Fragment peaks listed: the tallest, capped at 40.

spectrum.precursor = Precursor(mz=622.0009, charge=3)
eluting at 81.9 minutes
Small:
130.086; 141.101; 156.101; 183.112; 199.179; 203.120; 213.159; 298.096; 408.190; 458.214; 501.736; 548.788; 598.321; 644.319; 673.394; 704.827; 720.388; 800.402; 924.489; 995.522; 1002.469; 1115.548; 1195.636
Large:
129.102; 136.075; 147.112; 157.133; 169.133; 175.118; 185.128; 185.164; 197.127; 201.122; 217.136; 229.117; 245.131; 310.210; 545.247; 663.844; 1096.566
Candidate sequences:
- DIPVIMVTANHDLANLK [99%]
Modifications: none
Molecular formula: C82H138N22O25S
Precursor mass error: -6.2 ppm
Explained intensity: 40%
Bonds covered: 8 of 16
Protein's organism: Nitrospira moscoviensis
Order taken from the database: D1-I2, P3-V4, N10-L16
Peak assignments:
m/z 129.102: y1-H2O
m/z 130.086: y1-NH3
m/z 147.112: y1
m/z 201.122: a2
m/z 229.117: b2
m/z 310.210: int. IPV
m/z 548.788: y10++
m/z 598.321: y11++
m/z 663.844: y12++
m/z 720.388: y13++
m/z 924.489: y8
m/z 995.522: y9
m/z 1096.566: y10
m/z 1195.636: y11

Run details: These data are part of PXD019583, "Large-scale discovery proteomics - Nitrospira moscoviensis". Source organism: Nitrospira moscoviensis. Recorded for this sample: run type: fraction series; strain: M-1; genome: NZ_CP011801.1; material: cells; medium: NOB mineral salts medium with nitrite; setting: membrane bioreactor, steady state; extract: soluble protein fraction, high pH reversed-phase fractionated; fraction: high pH fraction 6. Digest: trypsin. Mass spectrometer used: Q Exactive.